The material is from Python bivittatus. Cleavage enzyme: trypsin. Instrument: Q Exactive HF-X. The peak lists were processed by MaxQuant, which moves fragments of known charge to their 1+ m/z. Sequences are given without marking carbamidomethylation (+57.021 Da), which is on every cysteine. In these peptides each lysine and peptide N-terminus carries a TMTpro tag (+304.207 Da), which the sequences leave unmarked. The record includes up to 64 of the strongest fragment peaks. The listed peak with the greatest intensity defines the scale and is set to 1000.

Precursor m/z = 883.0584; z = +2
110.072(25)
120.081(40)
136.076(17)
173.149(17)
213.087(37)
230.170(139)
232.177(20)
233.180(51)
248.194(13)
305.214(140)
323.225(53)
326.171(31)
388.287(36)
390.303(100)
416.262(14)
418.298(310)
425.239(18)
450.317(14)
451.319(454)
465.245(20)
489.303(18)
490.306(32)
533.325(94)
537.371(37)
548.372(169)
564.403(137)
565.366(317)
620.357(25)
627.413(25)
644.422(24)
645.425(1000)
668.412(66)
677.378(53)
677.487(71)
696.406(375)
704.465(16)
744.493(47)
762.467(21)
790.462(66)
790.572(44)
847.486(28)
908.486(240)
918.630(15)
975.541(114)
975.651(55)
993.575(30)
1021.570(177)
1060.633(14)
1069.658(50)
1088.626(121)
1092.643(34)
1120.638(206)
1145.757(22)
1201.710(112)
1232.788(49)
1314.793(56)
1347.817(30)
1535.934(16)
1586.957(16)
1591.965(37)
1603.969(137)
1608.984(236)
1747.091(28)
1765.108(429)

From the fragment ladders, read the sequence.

Taking the precursor at m/z 883.0584 with its charge of 2+, we get a neutral mass of 1764.102 Da.

We read the y series from the C-terminus, starting from water plus a proton (19.018):
y1 451.319: +432.301 = K(+304.21)
y2 564.403: +113.084 = L/I
y3 677.487: +113.084 = L/I
y4 790.572: +113.085 = L/I
y5 918.630: +128.058 = Q
y6 975.651: +57.021 = G
y8 1145.757: +170.106 = a mass that would fit A + V, or G + L/I
y9 1232.788: +87.031 = S
y10 1347.817: +115.029 = a gap consistent with D
Remainder from the last y ion to MH+: 417.29 = L/I with the terminal +304.21

The b series goes from the N-terminus, and its starting value is a proton (1.007):
b1 418.298: +417.291 = L/I with the terminal +304.21
b2 533.325: +115.027 = a gap consistent with D
b3 620.357: +87.032 = S
b4 677.378: +57.021 = G
b5 790.462: +113.084 = L/I
b6 847.486: +57.024 = G
b7 975.541: +128.055 = Q
b8 1088.626: +113.085 = L/I
b9 1201.710: +113.084 = L/I
b10 1314.793: +113.083 = L/I
Taking water and the last b ion from MH+ leaves 432.31 = K(+304.21)

Combined: L<gap 115.027>SGLGQLLLK. These steps give only the mass of each gap. Each L may be isoleucine.

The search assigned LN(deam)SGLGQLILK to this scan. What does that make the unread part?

115.027 Da is N(deam), whose residues add up to 115.027.
Calculated mass 1764.101 Da; observed 1764.102 Da.

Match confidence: 0.99
Fragment annotation: {"451.319": "y1", "564.403": "y2", "677.487": "y3", "790.572": "y4", "918.630": "y5", "975.651": "y6", "1145.757": "y8", "1232.788": "y9", "1347.817": "y10", "418.298": "b1", "533.325": "b2", "620.357": "b3", "677.378": "b4", "790.462": "b5", "847.486": "b6", "975.541": "b7", "1088.626": "b8", "1201.710": "b9", "1314.793": "b10", "390.303": "a1", "762.467": "a5", "1060.633": "a8", "1765.108": "precursor", "305.214": "intact tag"}